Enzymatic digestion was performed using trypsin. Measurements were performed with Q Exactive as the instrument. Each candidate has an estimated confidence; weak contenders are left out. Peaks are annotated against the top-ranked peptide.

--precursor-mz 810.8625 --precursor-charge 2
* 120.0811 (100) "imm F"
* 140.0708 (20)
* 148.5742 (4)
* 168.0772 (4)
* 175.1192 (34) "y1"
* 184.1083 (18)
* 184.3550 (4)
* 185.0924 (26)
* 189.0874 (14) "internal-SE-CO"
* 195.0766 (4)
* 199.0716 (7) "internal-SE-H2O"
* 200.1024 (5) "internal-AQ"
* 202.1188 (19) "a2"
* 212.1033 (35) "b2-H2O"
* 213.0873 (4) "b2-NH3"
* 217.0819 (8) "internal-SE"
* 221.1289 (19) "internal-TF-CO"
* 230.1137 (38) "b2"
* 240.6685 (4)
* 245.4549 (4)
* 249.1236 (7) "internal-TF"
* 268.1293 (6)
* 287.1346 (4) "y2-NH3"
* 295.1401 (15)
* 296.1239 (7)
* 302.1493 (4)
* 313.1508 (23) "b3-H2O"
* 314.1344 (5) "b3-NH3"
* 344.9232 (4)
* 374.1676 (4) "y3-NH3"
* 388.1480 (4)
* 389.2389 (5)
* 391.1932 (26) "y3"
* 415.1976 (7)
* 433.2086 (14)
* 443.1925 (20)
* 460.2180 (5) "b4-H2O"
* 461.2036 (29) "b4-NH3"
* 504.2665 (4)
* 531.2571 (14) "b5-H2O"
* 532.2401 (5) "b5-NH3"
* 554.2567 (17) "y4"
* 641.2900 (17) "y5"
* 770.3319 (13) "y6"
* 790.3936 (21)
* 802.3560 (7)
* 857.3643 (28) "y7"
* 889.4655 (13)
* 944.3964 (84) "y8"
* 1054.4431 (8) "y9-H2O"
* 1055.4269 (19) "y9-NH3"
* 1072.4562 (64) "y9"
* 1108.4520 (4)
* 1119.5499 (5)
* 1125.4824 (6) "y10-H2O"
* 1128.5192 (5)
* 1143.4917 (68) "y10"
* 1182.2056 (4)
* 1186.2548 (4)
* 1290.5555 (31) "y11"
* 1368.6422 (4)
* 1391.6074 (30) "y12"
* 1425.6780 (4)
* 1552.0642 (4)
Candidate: QTTFAQSSESYSER, probability 99%
Theoretical neutral mass: 1619.7063 Da | Bond coverage: 11 of 13 | Order not fixed by the main ion series: Q1-T2, S12-E13